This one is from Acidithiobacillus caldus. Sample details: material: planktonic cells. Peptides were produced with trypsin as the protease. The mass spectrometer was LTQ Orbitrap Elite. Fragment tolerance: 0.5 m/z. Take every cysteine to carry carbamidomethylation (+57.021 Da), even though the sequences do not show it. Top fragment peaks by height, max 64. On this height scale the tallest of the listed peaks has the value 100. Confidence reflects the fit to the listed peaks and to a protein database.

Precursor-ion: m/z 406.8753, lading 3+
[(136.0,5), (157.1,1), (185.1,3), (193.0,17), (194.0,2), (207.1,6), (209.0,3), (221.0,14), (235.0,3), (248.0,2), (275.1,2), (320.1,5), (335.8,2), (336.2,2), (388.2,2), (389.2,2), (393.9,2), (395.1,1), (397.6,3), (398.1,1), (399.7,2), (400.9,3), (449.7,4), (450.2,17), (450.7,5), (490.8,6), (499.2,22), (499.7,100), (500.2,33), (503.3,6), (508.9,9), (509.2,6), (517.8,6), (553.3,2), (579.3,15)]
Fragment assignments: 499.7: y9^2 | 221.0: b2 | 320.1: b3 | 193.0: a2 | 450.2: y8^2 or y4-18 | 136.0: immonium Y
Candidate: GYVTQSN[Deamidated]ALHK, low; GYVTQ[Deamidated]SNALHK, very low
Precursor neutral mass: 1217.604 Da